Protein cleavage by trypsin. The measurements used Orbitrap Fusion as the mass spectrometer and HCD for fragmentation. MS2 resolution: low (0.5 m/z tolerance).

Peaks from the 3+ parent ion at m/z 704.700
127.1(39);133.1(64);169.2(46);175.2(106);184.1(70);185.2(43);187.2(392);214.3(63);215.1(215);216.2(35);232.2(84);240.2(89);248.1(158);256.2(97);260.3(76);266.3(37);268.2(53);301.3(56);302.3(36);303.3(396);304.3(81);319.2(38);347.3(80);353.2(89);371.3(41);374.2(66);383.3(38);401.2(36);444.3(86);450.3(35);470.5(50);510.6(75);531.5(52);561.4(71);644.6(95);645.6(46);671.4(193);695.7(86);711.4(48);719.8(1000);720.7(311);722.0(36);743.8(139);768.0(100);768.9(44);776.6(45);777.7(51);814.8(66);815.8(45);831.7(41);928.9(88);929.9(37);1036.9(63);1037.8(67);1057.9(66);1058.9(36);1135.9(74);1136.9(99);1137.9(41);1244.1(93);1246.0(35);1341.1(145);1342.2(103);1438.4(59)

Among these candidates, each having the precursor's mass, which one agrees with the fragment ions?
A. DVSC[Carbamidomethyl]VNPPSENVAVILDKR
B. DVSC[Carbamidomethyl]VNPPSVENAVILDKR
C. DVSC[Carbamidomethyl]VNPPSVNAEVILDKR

(B)
The matched b and y ions number 15 for A, 17 for B and 15 for C.

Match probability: 99%
Matched peaks: y1+ 175.2 | a2+ 187.2 | b2+ 215.1 | y2+ 303.3 | b4-H2O+ 444.3 | y4+ 531.5 | b5+ 561.4 | y5+ 644.6 | y5+ M+1 645.6 | y12++ 671.4 | y13++ 719.8 | y6+ 743.8 | y14++ 776.6 | y7+ 814.8 | y8+ 928.9 | y8+ M+1 929.9 | y9+ 1057.9 | y9+ M+1 1058.9 | y11+ 1244.1 | y12+ 1341.1 | y12+ M+1 1342.2